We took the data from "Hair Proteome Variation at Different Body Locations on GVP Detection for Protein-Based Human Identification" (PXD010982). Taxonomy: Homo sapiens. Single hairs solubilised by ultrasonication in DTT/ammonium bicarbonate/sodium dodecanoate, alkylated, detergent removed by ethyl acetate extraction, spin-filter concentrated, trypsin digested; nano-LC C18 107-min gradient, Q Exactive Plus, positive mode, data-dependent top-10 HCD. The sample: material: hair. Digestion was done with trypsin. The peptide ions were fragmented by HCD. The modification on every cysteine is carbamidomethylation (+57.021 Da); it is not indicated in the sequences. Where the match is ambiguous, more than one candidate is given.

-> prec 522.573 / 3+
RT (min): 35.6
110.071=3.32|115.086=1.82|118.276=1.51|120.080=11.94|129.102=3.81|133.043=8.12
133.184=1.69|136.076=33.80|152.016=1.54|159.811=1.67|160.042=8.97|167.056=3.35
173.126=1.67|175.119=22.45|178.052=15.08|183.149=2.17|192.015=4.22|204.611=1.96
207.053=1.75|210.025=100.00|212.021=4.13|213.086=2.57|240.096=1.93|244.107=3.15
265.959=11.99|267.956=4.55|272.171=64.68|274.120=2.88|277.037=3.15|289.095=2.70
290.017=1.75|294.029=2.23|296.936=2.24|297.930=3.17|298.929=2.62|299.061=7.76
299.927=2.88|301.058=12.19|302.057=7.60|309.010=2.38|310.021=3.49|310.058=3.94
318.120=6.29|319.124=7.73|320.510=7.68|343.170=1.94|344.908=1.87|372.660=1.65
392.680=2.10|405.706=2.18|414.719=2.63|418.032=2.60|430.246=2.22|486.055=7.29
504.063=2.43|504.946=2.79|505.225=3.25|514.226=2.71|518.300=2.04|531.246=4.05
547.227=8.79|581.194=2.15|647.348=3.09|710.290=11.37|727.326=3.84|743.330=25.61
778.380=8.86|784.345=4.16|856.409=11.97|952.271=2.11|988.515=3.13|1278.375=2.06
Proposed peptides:
* ASRSEPDLYCDPR	99%
Share of listed intensity explained: 37% | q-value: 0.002 | Source protein: Plakophilin-1 (PKP1, Q13835) | Observed mass: 1564.697 Da | Residues the ladder does not order: A1-E5, P6-D7, C10-D11
Identified fragments: Imm-C(cam) (133.043); Imm-Y (136.076); y1 (175.119); y2 (272.171); y4²⁺ (274.120); b5-NH3 (514.226); b5 (531.246); y4 (547.227); y5 (710.290); b7 (743.330); b8 (856.409)